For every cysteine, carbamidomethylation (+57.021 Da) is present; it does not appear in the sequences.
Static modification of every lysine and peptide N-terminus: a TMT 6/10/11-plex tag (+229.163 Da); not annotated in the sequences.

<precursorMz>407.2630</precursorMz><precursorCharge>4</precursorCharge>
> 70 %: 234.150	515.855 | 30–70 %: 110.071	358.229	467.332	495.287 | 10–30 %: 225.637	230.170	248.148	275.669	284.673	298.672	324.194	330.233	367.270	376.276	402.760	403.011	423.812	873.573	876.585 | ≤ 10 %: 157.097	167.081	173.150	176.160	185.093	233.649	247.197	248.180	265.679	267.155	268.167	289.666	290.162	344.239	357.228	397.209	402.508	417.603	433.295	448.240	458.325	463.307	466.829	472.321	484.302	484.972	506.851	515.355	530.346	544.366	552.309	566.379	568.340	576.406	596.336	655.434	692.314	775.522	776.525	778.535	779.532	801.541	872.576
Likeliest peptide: QHTPSLKK
How sure: 0.99
Calculated monoisotopic mass: 1625.0233 Da | Precursor error: -0.3 ppm | Share of listed intensity explained: 63% | From protein: Wnt inhibitory factor 1 (WIF1, Q9Y5W5) | Species: Homo sapiens | Precursor neutral mass: 1625.023 Da | Order not fixed by the main ion series: none
Peak annotations: 376.28 = y1; 367.27 = y2^2; 423.81 = y3^2; 467.33 = y4^2; 515.86 = y5^2; 344.24 = y5^3; 566.38 = y6^2; 358.23 = b1; 495.29 = b2; 248.15 = b2^2; 596.34 = b3; 298.67 = b3^2; 458.33 = y4-H2O^2; 506.85 = y5-H2O^2; 289.67 = b3-H2O^2; 290.16 = b3-NH3^2; 330.23 = a1; 568.34 = a3; 402.76 = p-H2O^4; 403.01 = p-NH3^4; 157.10 = internal PS-CO; 167.08 = internal PS-H2O; 185.09 = internal PS; 655.43 = internal PSLK; 110.07 = imm H; 230.17 = whole tag

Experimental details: Sample: Homo sapiens. Sample details: material: vitreous humor. Proteolytic enzyme: trypsin. Peptides were fragmented with HCD and the spectra were recorded on Orbitrap Exploris 480.